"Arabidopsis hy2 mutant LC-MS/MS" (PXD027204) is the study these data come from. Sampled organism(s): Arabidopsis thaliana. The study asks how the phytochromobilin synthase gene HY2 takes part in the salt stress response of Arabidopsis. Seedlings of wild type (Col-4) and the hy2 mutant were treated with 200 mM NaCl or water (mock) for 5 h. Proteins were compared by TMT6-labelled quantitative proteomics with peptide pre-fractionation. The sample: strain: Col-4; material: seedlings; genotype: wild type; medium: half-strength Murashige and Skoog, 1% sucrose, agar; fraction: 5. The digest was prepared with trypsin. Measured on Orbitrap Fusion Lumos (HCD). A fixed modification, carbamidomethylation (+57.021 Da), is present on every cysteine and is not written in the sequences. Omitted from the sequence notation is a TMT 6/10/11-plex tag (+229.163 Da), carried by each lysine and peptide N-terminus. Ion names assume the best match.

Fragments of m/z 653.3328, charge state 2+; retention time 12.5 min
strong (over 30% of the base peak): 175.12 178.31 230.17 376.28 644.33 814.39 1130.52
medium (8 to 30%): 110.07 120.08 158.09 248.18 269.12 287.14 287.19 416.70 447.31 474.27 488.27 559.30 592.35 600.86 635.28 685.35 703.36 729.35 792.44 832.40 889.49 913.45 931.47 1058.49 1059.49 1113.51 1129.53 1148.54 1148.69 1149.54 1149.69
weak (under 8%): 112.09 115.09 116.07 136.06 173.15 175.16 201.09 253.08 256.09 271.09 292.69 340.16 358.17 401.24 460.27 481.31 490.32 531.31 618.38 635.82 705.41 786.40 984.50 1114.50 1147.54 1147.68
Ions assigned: y1 +R 175.12, y4 +VAE 474.27, b1 +G 287.19, b5 703.36, b6 +E 832.40, b7 +V 931.47, y1-NH3 158.09, y2-NH3 287.14, y3-NH3 358.17, b5-H2O 685.35, b6-H2O 814.39, b7-H2O 913.45, b8-H2O 984.50, b9-H2O 1113.51, parent-H2O^2+ 644.33, Imm-R-NH3 112.09, intact tag 230.17
Possible identities: {"GTDAEEVAER": "90%"}
Mods: only the fixed ones
Chemical formula: C50[13C]4H89N14[15N]O22
Theoretical neutral mass: 1304.6411 Da
Explained intensity: 45%
Bond coverage: 5 of 9
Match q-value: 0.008
Precursor neutral mass: 1304.651 Da